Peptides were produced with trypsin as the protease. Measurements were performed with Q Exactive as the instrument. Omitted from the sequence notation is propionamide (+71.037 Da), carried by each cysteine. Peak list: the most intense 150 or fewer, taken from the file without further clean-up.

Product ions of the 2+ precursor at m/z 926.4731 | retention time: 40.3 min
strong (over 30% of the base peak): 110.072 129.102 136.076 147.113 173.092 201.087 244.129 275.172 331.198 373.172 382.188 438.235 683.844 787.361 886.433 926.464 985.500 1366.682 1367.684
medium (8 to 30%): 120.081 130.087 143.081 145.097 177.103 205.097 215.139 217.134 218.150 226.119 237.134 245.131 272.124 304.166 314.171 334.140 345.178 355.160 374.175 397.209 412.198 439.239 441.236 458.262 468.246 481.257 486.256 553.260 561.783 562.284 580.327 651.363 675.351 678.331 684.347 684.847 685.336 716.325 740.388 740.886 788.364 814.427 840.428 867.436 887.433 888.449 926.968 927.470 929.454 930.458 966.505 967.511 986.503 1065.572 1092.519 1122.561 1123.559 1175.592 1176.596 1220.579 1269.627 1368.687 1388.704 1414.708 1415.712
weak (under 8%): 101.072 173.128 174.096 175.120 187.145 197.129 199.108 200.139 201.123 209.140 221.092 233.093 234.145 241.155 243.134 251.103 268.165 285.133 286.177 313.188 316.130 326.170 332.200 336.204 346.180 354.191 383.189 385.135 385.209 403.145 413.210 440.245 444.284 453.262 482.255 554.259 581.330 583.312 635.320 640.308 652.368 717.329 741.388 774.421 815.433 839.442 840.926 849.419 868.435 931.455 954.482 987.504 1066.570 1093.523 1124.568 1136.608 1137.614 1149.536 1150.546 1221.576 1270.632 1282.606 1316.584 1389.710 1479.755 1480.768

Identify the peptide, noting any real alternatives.
TAAELPFHVVAYDYGAK, 0.99

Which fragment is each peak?
| m/z | ion |
|---|---|
| 110.072 | imm. H |
| 120.081 | imm. F |
| 129.102 | y1-H2O |
| 130.087 | y1-NH3 |
| 136.076 | imm. Y |
| 143.081 | internal AA |
| 145.097 | a2 |
| 147.113 | y1 |
| 173.092 | b2 |
| 174.096 | b2 13C |
| 200.139 | y2-H2O |
| 201.087 | internal AE |
| 201.123 | y2-NH3 |
| 209.140 | internal HV-CO |
| 215.139 | internal EL-CO |
| 218.150 | y2 |
| 221.092 | internal YG |
| 226.119 | b3-H2O |
| 237.134 | internal HV |
| 243.134 | internal EL |
| 244.129 | b3 |
| 245.131 | b3 13C |
| 272.124 | internal AAE |
| 275.172 | y3 |
| 285.133 | internal FH |
| 314.171 | internal AEL |
| 336.204 | internal HVV |
| 345.178 | a4 |
| 346.180 | a4 13C |
| 355.160 | b4-H2O |
| 373.172 | b4 |
| 374.175 | b4 13C |
| 382.188 | internal PFH |
| 383.189 | internal PFH 13C |
| 385.209 | internal AAEL |
| 438.235 | y4 |
| 439.239 | y4 13C |
| 440.245 | y4 13C2 |
| 458.262 | a5 |
| 468.246 | b5-H2O |
| 481.257 | internal PFHV |
| 486.256 | b5 |
| 553.260 | y5 |
| 554.259 | y5 13C |
| 561.783 | y10++ |
| 562.284 | y10++ 13C |
| 580.327 | internal PFHVV |
| 581.330 | internal PFHVV 13C |
| 583.312 | b6 |
| 635.320 | y11++ |
| 651.363 | internal PFHVVA |
| 652.368 | internal PFHVVA 13C |
| 683.844 | y12++ |
| 684.347 | y12++ 13C |
| 684.847 | y12++ 13C2 |
| 716.325 | y6 |
| 717.329 | y6 13C |
| 740.388 | y13++ |
| 740.886 | y13++ 13C |
| 741.388 | y13++ 13C2 |
| 787.361 | y7 |
| 788.364 | y7 13C |
| 839.442 | a8 |
| 840.428 | y15++ |
| 840.926 | y15++ 13C |
| 849.419 | b8-H2O |
| 867.436 | b8 |
| 868.435 | b8 13C |
| 886.433 | y8 |
| 887.433 | y8 13C |
| 926.464 | precursor++ |
| 926.968 | precursor++ 13C |
| 927.470 | precursor++ 13C2 |
| 966.505 | b9 |
| 967.511 | b9 13C |
| 985.500 | y9 |
| 986.503 | y9 13C |
| 987.504 | y9 13C2 |
| 1065.572 | b10 |
| 1066.570 | b10 13C |
| 1122.561 | y10 |
| 1123.559 | y10 13C |
| 1124.568 | y10 13C2 |
| 1136.608 | b11 |
| 1137.614 | b11 13C |
| 1269.627 | y11 |
| 1270.632 | y11 13C |
| 1366.682 | y12 |
| 1367.684 | y12 13C |
| 1368.687 | y12 13C2 |
| 1414.708 | b13 |
| 1415.712 | b13 13C |
| 1479.755 | y13 |
| 1480.768 | y13 13C |

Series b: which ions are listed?
b2, b3, b4, b5, b6, b8, b9, b10, b11 and b13.